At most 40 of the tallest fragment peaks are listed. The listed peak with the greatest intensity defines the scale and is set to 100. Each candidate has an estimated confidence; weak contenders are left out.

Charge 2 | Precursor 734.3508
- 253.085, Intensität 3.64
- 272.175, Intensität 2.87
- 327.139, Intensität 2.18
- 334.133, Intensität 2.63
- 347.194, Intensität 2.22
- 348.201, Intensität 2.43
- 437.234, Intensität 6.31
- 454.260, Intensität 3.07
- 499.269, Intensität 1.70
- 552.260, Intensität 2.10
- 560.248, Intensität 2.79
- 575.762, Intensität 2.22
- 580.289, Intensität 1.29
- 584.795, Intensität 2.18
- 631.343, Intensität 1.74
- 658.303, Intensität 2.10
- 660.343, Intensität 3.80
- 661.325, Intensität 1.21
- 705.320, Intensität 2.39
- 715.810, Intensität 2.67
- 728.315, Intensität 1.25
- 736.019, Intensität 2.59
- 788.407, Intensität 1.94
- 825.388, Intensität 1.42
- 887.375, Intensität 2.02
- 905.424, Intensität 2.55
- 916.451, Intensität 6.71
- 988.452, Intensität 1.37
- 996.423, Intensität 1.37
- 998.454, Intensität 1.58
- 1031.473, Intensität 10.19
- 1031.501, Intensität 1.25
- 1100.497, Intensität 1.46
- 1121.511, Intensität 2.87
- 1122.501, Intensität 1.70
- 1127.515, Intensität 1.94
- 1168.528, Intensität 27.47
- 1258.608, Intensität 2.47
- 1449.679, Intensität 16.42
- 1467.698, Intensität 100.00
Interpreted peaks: 660.34 y6+; 916.45 y9+ +GAQ; 1031.47 y10+ +N[Deamidated]; 1168.53 y11+ +H; 437.23 b3+ +WLH; 552.26 b4+ +N[Deamidated]; 905.42 b8+; 1121.51 b10+ +TD; 575.76 y11-H2O++; 988.45 b9-H2O+; 272.18 a2+; 1467.70 p+
Leading candidate: WLHN[Deamidated]GAQPTDTAR (99%)
Mods: deamidation on N4
Elemental formula: C63H94N20O21
Theoretical neutral mass: 1466.6902 Da
Precursor error: -2.2 ppm
Bonds covered: 6 of 12
Protein's organism: Flavobacterium johnsoniae

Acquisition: The sample was taken from Flavobacterium johnsoniae. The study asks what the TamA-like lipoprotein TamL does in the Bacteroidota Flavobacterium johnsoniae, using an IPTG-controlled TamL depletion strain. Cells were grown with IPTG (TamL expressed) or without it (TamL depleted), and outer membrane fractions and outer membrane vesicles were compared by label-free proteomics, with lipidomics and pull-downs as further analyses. Sample conditions: medium: CYE medium. Proteolysis: trypsin. The instrument used was timsTOF Pro.